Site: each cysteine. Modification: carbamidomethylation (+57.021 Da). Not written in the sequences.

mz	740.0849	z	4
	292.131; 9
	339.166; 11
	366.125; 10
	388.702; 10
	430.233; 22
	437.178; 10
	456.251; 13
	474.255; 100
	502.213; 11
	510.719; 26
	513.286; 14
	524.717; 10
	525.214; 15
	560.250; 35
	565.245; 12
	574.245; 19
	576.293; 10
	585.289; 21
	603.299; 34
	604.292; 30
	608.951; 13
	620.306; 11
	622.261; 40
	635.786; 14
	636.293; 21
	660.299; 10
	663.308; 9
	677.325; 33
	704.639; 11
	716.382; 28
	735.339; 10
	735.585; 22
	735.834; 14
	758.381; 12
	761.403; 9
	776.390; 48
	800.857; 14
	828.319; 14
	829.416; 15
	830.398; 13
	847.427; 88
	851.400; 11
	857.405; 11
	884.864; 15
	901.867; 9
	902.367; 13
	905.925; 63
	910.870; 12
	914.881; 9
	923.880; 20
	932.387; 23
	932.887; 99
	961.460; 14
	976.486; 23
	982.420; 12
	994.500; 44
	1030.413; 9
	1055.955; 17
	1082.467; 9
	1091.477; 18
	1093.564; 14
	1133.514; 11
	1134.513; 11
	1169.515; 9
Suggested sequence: IGYASQGVAFVPISGWHGDNM[Oxidation]IEPTEK with a calcium ion in place of two protons (+37.947 Da) (unlocalised) - long shot, 25% / IGYASQGVAFVPISGWH[Oxidation]GDNMIEPTEK with a calcium ion in place of two protons (+37.947 Da) (unlocalised) - long shot, 5% / IGYASQGVAFVP[Oxidation]ISGWHGDNMIEPTEK + a calcium ion in place of two protons (+37.947 Da) (site open) - long shot, 5% / IGYASQGVAFVPISGW[Oxidation]HGDNMIEPTEK + a calcium ion in place of two protons (+37.947 Da) (site open) - long shot, 5%
The peaks do not settle the modification site.
Observed mass: 2956.310 Da
Assignments (top candidate): 474.255 (y4), 603.299 (y5 +E), 716.382 (y6 +I), 932.887 (y16²⁺), 622.261 (y16³⁺), 982.420 (y17²⁺ +V), 1055.955 (y18²⁺ +F), 1091.477 (y19²⁺ +A), 1169.515 (y21²⁺ +GV), 620.306 (b6), 677.325 (b7 +G), 776.390 (b8 +V), 847.427 (b9 +A), 994.500 (b10 +F), 1093.564 (b11 +V), 456.251 (y4-H2O), 585.289 (y5-H2O), 923.880 (y16-H2O²⁺), 1082.467 (y19-H2O²⁺), 660.299 (b7-NH3), 758.381 (b8-H2O), 829.416 (b9-H2O), 830.398 (b9-NH3), 976.486 (b10-H2O), 735.585 (precursor-H2O⁴⁺), 735.834 (precursor-NH3⁴⁺)

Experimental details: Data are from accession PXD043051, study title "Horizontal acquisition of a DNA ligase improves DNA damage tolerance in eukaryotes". The analysed material came from Adineta vaga. Enzymatic digestion was performed using trypsin. Instrument for these spectra: timsTOF Pro.